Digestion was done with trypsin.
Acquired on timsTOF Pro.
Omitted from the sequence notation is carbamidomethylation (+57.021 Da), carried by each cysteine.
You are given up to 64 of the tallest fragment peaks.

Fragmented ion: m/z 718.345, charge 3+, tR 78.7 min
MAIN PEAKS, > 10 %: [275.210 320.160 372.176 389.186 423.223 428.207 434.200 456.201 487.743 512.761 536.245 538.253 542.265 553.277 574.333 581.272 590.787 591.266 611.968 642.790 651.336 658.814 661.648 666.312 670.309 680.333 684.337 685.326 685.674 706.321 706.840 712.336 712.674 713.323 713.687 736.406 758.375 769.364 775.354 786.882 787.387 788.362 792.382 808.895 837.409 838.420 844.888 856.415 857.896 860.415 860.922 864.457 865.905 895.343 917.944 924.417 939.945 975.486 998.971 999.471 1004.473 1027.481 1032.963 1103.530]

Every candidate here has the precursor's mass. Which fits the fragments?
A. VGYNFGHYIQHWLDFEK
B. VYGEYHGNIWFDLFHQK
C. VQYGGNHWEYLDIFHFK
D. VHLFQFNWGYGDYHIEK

A
The number of matched b and y ions is 16 for A, 3 for B, 3 for C and 1 for D.

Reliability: confident
Fragment annotation:
ion	m/z
y16++	1027.481
y5	651.336
y15++ isotope	999.471
y4	538.253
precursor-NH3+++	712.674
y12++ isotope	787.387
y13++ isotope	860.922
y15++	998.971
y13++	860.415
y15+++	666.312
y12++	786.882
y6	837.409
y16+++	685.326
y3	423.223
b11++	658.814
b4	434.200
b5	581.272
b3	320.160
y11++	758.375
y7++	487.743
int NFGH	456.201
b7	775.354
precursor-H2O+++	712.336
b14++	865.905
a5	553.277